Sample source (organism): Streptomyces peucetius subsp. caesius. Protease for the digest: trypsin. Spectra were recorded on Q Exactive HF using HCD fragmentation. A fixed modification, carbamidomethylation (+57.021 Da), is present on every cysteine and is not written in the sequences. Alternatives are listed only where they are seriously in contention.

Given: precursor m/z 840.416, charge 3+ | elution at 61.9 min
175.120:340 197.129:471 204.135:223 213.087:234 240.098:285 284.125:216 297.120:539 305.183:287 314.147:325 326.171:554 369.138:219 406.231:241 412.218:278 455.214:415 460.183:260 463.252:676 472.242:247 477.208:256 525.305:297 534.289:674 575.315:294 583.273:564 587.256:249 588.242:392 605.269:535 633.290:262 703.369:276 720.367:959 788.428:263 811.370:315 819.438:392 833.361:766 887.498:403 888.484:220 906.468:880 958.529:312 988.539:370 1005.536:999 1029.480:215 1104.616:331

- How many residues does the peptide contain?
  23 amino acid residues.

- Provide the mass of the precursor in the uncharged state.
  Neutral mass: 2518.226 Da; formula: (m/z − 1.00728) × 3.

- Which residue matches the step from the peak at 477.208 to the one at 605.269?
  Gap 128.061: glutamine (Q), residue mass 128.059.

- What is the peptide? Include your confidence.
  QGQYQPMPVEEQVVSVWAGTTGK (99%)

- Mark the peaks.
  197.129: int PV
204.135: y2
297.120: b3-NH3
305.183: y3
314.147: b3
326.171: int PVE
406.231: y4
455.214: int PVEE
460.183: b4-NH3
463.252: y5
477.208: b4
534.289: y6
583.273: int PVEEQ
587.256: b5-H2O
588.242: b5-NH3
605.269: b5
720.367: y7
819.438: y8
833.361: b7
906.468: y9
1005.536: y10
1029.480: b9
1104.616: y11

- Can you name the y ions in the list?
  y2, y3, y4, y5, y6, y7, y8, y9, y10 and y11.

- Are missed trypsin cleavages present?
  It has none.

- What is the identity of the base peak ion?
  You are looking at y10 at m/z 1005.536, which corresponds to the last 10 residues (VSVWAGTTGK), charge 1+.

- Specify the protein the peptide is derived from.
  ATP synthase subunit alpha (atpA, A0ABY6IC07), residues 434 to 456.